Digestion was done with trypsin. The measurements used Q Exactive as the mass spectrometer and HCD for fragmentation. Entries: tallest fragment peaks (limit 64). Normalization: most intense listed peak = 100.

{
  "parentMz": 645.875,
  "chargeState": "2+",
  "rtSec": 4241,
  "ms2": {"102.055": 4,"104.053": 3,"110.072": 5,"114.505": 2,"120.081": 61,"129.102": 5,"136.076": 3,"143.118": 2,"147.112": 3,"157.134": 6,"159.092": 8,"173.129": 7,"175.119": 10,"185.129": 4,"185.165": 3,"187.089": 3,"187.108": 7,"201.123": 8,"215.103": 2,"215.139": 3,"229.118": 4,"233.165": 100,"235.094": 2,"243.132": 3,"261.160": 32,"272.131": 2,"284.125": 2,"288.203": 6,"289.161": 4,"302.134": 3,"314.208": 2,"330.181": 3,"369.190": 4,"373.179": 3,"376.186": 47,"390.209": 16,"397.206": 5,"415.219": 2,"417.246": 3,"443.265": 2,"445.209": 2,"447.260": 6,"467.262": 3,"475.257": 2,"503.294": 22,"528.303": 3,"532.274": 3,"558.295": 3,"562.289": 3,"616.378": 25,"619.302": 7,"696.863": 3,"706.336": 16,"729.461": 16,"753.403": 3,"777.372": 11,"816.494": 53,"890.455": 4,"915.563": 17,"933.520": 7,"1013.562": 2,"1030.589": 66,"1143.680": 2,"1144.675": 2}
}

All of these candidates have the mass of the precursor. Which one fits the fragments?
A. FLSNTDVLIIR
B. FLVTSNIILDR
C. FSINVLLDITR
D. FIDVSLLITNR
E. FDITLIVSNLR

Option D: FIDVSLLITNR. In terms of matched b and y ions, the counts are 7 for A, 4 for B, 2 for C, 14 for D and 5 for E.

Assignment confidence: 99%
Peak identities: immonium F (120.081); SL-CO internal (173.129); y1 (175.119); VS internal (187.108); SL internal (201.123); DV internal (215.103); IT internal (215.139); ID internal (229.118); a2 (233.165); b2 (261.160); DVS-H2O internal (284.125); y2 (289.161); DVS internal (302.134); SLL internal (314.208); y3-NH3 (373.179); b3 (376.186); y3 (390.209); IDVS internal (415.219); a4 (447.260); b4 (475.257); y4 (503.294); b5 (562.289); y5 (616.378); y6 (729.461); y7 (816.494); y8 (915.563); y9-NH3 (1013.562); y9 (1030.589); y10 (1143.680); y10 isotope (1144.675)